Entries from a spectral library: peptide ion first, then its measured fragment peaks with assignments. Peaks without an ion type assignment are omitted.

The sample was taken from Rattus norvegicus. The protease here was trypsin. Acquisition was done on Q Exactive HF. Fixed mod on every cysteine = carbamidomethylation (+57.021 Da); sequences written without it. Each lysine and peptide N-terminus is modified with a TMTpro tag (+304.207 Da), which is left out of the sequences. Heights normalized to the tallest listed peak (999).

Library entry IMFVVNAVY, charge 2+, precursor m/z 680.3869
120.081=328 Imm-F
136.076=105 Imm-Y
143.118=43 AV-CO internal
158.092=55 NA-CO internal
171.113=28 AV internal
182.081=33 y1
186.087=48 NA internal
214.119=115 VN internal
285.156=67 VNA internal
305.214=69 tag ion
313.188=25 VVN internal
390.304=38 a1
418.299=135 b1
549.339=238 b2
668.412=56 a3
696.408=802 b3
767.481=49 a4
795.476=999 b4
894.543=114 b5
1008.588=78 b6
1079.623=135 b7
Probability correct: 99%